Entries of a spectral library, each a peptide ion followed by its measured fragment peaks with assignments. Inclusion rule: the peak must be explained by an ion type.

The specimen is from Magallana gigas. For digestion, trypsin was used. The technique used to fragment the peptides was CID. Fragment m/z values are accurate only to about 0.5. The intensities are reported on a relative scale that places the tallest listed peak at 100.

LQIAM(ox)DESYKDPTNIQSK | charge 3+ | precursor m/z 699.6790
(225.12,3) "b2-NH3"
(242.12,9) "b2"
(355.23,3) "b3"
(640.85,4) "y11(2+)"
(655.85,9) "b11(2+)"
(662.21,4) "y17(3+)"
(688.38,36) "b6"
(690.33,13) "y6"
(763.09,4) "y13(2+)"
(787.48,11) "y7"
(788.51,3) "y7 13C"
(836.67,10) "y14(2+)"
(872.24,71) "y15(2+)"
(919.41,3) "y16-H2O(2+)"
(928.50,100) "y16(2+)"
(992.79,3) "y17(2+)"
Match confidence: 0.99

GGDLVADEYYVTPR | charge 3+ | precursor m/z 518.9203
(175.09,10) "y1"
(272.19,16) "y2"
(373.40,100) "y3"
(442.35,39) "b5"
(472.42,81) "y4"
(495.44,10) "b6-H2O"
(557.34,56) "y9(2+)"
(591.88,34) "b11(2+)"
(606.74,34) "y10(2+)"
(628.42,9) "b7"
(635.74,40) "y5"
(757.38,11) "b8"
(920.38,41) "b9"
(1083.40,44) "b10"
Match confidence: 0.99

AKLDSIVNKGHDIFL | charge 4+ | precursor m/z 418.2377
(314.81,4) "b6(2+)"
(400.23,11) "a4"
(464.72,3) "b13(3+)"
(472.42,3) "y8(2+)"
(507.75,19) "b14-H2O(3+) or y4"
(513.72,100) "b10(2+) or b14(3+)"
(515.29,3) "b5"
(521.88,40) "y9(2+)"
(812.61,3) "y7-NH3"
Match confidence: 0.99

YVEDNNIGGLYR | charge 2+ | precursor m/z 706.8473
(235.13,15) "a2"
(263.05,12) "b2"
(338.34,23) "y2"
(392.20,2) "b3"
(451.39,5) "y3"
(508.37,23) "y4"
(565.39,100) "y5"
(566.49,15) "y5 13C"
(575.92,22) "y10(2+)"
(621.31,4) "b5"
(678.47,18) "y6"
(679.44,3) "y6 13C"
(698.11,36) "p-H2O(2+)"
(718.24,8) "b6-NH3"
(735.36,6) "b6"
(792.51,12) "y7"
(848.37,18) "b7"
(849.47,5) "b7 13C"
(906.53,15) "y8"
(907.61,3) "y8 13C"
(962.53,5) "b9"
(1021.55,27) "y9"
(1022.59,5) "y9 13C"
(1057.50,2) "b10-H2O"
(1075.43,9) "b10"
(1076.52,2) "b10 13C"
(1132.59,5) "y10-H2O"
(1150.59,66) "y10"
(1151.64,15) "y10 13C"
(1220.59,3) "b11-H2O"
(1221.56,6) "b11-NH3"
Match confidence: 0.99

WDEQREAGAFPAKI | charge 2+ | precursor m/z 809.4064
(260.29,3) "y2"
(428.31,17) "y4"
(429.40,4) "y4 13C"
(575.39,8) "y5"
(576.45,1) "y5 13C"
(594.51,9) "y11(2+)"
(650.18,12) "y12-H2O(2+)"
(659.11,52) "y12(2+)"
(703.56,3) "y7"
(715.43,3) "b5"
(716.45,1) "b5 13C"
(774.59,3) "y8"
(775.60,1) "y8 13C"
(800.45,8) "p-H2O(2+)"
(844.47,6) "b6"
(845.38,2) "b6 13C"
(915.53,7) "b7"
(916.54,3) "b7 13C"
(1043.51,25) "b9"
(1044.55,12) "b9 13C"
(1162.52,7) "a10"
(1173.60,4) "b10-NH3"
(1174.47,2) "b10-NH3 13C"
(1190.53,100) "b10"
(1191.54,47) "b10 13C"
(1358.57,20) "b12"
(1359.70,11) "b12 13C"
Match confidence: 0.99